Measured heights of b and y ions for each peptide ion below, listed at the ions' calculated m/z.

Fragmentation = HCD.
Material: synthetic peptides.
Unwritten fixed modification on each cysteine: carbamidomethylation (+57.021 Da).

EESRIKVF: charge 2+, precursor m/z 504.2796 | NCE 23
265.155	29	y2
375.237	14	y6++
421.740	100	b7++
743.405	43	b6

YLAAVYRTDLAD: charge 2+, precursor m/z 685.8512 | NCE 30
134.045	9	y1
205.082	11	y2
277.155	59	b2
348.192	35	b3
419.229	12	b4
518.297	3	b5
690.342	8	y6
837.462	4	b7
853.405	46	y7
952.473	34	y8
1023.511	37	y9
1053.536	14	b9
1094.548	100	y10
1166.620	8	b10
1207.632	7	y11

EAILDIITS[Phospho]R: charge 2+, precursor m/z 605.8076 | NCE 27
175.119	13	y1
201.087	59	b2
314.171	47	b3
427.255	6	b4
443.165	13	y3
449.226	7	y7++
542.282	17	b5
556.249	41	y4
655.366	9	b6
669.333	38	y5
784.360	100	y6
897.444	80	y7
1010.528	15	y8

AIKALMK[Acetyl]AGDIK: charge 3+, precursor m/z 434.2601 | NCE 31
147.113	46	y1
185.128	14	b2
252.145	2	y5++
260.197	99	y2
313.223	21	b3
337.198	4	y6++
375.224	6	y3
384.261	31	b4
399.749	2	b7++
402.718	3	y7++
432.245	43	y4
497.345	38	b5
503.282	100	y5
558.826	31	y10++
615.368	5	y11++
628.385	27	b6
673.388	39	y6
798.491	5	b7
804.428	16	y7
917.512	12	y8
988.550	18	y9

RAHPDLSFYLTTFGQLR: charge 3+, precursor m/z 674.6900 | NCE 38
175.119	32	y1
228.146	5	b2
231.632	1	b4++
288.203	8	y2
289.146	70	b5++
310.679	1	y5++
345.688	28	b6++
365.204	52	b3
389.204	48	b7++
416.262	5	y3
462.257	2	b4
462.738	13	b8++
473.283	43	y4
544.270	6	b9++
577.284	51	b5
620.352	55	y5
690.368	12	b6
721.399	52	y6
777.400	33	b7
822.447	100	y7
924.469	55	b8
935.531	43	y8
1087.532	25	b9
1098.594	17	y9
1200.616	2	b10
1245.663	4	y10
1332.695	2	y11